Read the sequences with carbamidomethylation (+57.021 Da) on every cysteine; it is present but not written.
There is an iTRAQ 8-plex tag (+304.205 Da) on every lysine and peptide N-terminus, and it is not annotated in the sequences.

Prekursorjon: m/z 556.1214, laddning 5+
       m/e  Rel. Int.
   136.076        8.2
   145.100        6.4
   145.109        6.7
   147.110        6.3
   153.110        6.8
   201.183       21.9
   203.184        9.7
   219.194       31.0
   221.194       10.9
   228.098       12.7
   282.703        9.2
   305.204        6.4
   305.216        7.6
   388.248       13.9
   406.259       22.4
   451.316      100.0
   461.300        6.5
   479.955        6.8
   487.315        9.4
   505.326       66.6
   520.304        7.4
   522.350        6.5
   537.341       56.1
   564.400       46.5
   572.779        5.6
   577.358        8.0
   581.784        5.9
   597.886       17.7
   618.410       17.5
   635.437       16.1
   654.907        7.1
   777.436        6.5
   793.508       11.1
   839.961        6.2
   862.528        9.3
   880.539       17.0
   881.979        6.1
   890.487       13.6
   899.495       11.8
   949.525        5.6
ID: TVISGKNEDGSTVSGTALK
ID confidence: almost certain, 99%
Formula: C98[13C]21H206N31[15N]3O40 | Theoretical neutral mass: 2775.5746 Da | Explained intensity: 63% | Backbone bonds with an ion: 11 of 18 | Order taken from the database: S4-K6, E8-T12, G15-T16
Assignments: 282.70 y2++, 305.22 intact tag, 388.25 y5-H2O++, 406.26 b1, 451.32 y1, 487.32 b2-H2O, 505.33 b2, 564.40 y2, 577.36 internal SGK, 597.89 b6++, 618.41 b3, 635.44 y3, 654.91 b7++, 793.51 y5, 839.96 b11-H2O++, 862.53 y6-H2O, 880.54 y6, 890.49 b12-H2O++, 899.50 b12++

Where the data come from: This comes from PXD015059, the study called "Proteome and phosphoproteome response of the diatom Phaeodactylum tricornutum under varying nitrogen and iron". Taxon: Phaeodactylum tricornutum. Sample details: material: cells; fraction: fraction 4. Data were collected on LTQ Orbitrap Velos.